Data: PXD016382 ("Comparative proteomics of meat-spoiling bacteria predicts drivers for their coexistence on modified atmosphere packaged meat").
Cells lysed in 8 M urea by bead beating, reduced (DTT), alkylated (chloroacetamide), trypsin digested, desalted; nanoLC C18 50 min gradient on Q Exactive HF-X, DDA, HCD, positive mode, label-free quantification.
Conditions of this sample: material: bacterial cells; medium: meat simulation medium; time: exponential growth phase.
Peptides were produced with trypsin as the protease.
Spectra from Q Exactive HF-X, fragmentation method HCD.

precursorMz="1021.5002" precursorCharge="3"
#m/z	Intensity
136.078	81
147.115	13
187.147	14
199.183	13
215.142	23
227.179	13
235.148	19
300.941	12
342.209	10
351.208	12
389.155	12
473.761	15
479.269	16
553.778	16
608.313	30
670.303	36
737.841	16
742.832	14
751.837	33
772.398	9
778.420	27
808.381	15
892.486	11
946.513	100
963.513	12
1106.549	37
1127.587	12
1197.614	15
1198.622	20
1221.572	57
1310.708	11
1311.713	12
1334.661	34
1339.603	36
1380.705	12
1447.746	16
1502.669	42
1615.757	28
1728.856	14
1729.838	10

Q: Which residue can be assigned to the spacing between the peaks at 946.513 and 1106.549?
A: The step is 160.036; cysteine (C) with carbamidomethylation has residue mass 160.031 and matches it.

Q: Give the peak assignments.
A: 147.115: y1 | 351.208: y3 | 479.269: y4 | 608.313: y5 | 778.420: y7 | 946.513: y9 | 473.761: y9²⁺ | 1106.549: y10 | 553.778: y10²⁺ | 1221.572: y11 | 1334.661: y12 | 1447.746: y13 | 215.142: b2 | 1339.603: b11 | 670.303: b11²⁺ | 1502.669: b12 | 751.837: b12²⁺ | 1615.757: b13 | 808.381: b13²⁺ | 742.832: b12-H2O²⁺ | 187.147: a2 | 199.183: internal-LI-CO | 227.179: internal-LI | 342.209: internal-LID | 389.155: internal-LDC(cam) | 136.078: imm. Y

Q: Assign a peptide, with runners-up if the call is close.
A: TLIDSMREDYDYIILDC(cam)PAGIEQGFK
Assignment confidence: firm
Alternative assignments: n/a

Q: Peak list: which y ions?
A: y1, y3, y4, y5, y7, y9, y10, y11, y12 and y13.

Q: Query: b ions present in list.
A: b2, b11, b12 and b13.

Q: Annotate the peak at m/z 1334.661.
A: The ion y12 accounts for m/z 1334.661: the last 12 residues (LDCPAGIEQGFK), charge 1+.

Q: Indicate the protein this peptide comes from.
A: Septum site-determining protein MinD (minD, A0A1D2KDS7, Brochothrix thermosphacta), residues 105 to 130.